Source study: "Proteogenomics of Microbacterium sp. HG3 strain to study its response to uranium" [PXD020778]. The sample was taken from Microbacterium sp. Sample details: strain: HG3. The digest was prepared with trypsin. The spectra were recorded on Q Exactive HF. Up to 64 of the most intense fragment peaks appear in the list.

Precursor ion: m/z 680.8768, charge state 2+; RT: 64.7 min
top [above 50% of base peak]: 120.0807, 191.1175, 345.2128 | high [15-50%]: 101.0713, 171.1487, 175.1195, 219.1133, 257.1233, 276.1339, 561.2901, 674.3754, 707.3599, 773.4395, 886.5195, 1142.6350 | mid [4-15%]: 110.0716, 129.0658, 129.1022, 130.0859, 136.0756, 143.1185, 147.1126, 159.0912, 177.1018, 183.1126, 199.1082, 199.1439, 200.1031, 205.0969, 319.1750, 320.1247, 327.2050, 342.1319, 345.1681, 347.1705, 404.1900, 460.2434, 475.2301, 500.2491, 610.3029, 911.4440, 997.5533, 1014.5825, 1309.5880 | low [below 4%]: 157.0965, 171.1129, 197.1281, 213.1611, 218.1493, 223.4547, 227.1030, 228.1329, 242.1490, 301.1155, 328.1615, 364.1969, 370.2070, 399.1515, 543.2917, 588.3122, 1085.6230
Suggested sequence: AFGAQIVLTDPTK, near certain, 99%
Chemical formula: C62H101N15O19; Monoisotopic mass: 1359.7398 Da; Error: -0.6 ppm; Neutral mass: 1359.739 Da; Order not shown by the fragments: A1-F2, P11-T12
What each peak is: imm(Q) = 101.0713; imm(F) = 120.0807; y1-H2O+ = 129.1022; y1-NH3+ = 130.0859; y1+ = 147.1126; int(PT-CO) = 171.1129; int(FG-CO) = 177.1018; a2+ = 191.1175; int(PT) = 199.1082; int(AQ) = 200.1031; int(FG) = 205.0969; int(IV) = 213.1611; b2+ = 219.1133; int(QI) = 242.1490; int(GAQ) = 257.1233; b3+ = 276.1339; a4+ = 319.1750; y3-H2O+ = 327.2050; y3+ = 345.2128; b4+ = 347.1705; int(GAQI) = 370.2070; int(FGAQ) = 404.1900; y4+ = 460.2434; b5+ = 475.2301; y5+ = 561.2901; b6+ = 588.3122; y6+ = 674.3754; y7+ = 773.4395; y8+ = 886.5195; y9-NH3+ = 997.5533; y9+ = 1014.5825; y10+ = 1085.6230; y11+ = 1142.6350
Likely also present: GAVGFDIAGPEDGFPPSNHR, 3+, precursor 680.66. Ions: b2+ = 129.0658; y1+ = 175.1195; b3+ = 228.1329; y5+ = 610.3029; y6+ = 707.3599; y8+ = 911.4440; y12+ = 1309.5880